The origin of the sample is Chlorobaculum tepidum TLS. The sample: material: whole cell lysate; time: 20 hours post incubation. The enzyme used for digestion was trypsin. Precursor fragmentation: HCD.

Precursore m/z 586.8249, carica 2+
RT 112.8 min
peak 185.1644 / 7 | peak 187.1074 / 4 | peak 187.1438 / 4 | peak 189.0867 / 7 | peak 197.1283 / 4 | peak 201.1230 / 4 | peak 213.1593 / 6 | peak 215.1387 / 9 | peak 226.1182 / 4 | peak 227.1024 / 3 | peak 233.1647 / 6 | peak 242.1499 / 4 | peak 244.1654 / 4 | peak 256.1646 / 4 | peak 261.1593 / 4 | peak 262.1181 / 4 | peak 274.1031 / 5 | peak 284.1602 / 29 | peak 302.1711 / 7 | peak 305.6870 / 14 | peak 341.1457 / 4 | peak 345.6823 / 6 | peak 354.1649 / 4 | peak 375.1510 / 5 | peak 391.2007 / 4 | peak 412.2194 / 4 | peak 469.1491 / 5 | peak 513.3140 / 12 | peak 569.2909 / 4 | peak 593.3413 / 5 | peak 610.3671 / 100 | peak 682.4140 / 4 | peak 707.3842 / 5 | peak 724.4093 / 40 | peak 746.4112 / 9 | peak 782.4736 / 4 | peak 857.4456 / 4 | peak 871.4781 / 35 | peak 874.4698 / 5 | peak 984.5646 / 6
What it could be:
1. STLFNPPAGLR, 99%
Elemental formula: C53H85N15O15 | Calculated monoisotopic mass: 1171.6350 Da | Precursor error: +0.2 ppm | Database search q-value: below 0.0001 | Organism: Chlorobaculum tepidum | Order not fixed by the main ion series: S1-T2, P7-R11
Fragment matches: 187.1438 (internal TL-CO) | 189.0867 (b2) | 197.1283 (internal TL-H2O) | 215.1387 (internal TL) | 226.1182 (internal PAG) | 233.1647 (internal LF-CO) | 242.1499 (internal AGL) | 261.1593 (internal LF) | 262.1181 (internal FN) | 284.1602 (b3-H2O) | 302.1711 (b3) | 305.6870 (y6++) | 513.3140 (y5) | 593.3413 (y6-NH3) | 610.3671 (y6) | 707.3842 (y7-NH3) | 724.4093 (y7) | 871.4781 (y8) | 984.5646 (y9)